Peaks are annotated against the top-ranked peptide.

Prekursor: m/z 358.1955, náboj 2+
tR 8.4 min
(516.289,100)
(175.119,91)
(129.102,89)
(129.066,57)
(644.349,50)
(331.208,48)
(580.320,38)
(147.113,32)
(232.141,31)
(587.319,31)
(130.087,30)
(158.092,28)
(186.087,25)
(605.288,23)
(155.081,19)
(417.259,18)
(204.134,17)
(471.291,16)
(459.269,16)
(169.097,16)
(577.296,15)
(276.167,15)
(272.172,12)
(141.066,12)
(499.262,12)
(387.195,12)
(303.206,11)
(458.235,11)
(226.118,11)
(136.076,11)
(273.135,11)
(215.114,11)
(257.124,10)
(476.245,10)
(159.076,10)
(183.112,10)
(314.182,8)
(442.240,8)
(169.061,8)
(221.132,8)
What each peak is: y1+ 175.119, y2+ 232.141, y3+ 331.208, y4+ 459.269, y5+ 516.289, y7+ 644.349, b2+ 129.066, b4+ 257.124, y1-NH3+ 158.092, y2-NH3+ 215.114, y3-NH3+ 314.182, y4-NH3+ 442.240, y5-NH3+ 499.262, int GQ 186.087
Interpretation: AGAGQVGR
Confidence in the match: near certain
Mods: none
Calculated mass: 714.3773 Da
Explained intensity: 50%
Bonds covered: 7 of 7
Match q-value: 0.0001
From protein: DDRGK domain-containing protein 1 (Ddrgk1, Q80WW9)
Protein positions: 43-50
Taxon: Mus musculus
Measured neutral mass: 714.376 Da
Order taken from the database: none

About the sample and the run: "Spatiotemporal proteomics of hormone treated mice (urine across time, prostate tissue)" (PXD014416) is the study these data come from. Sample: Mus musculus. Peptides were produced with trypsin as the protease. For these measurements the instrument was Q Exactive and fragmentation was done by HCD.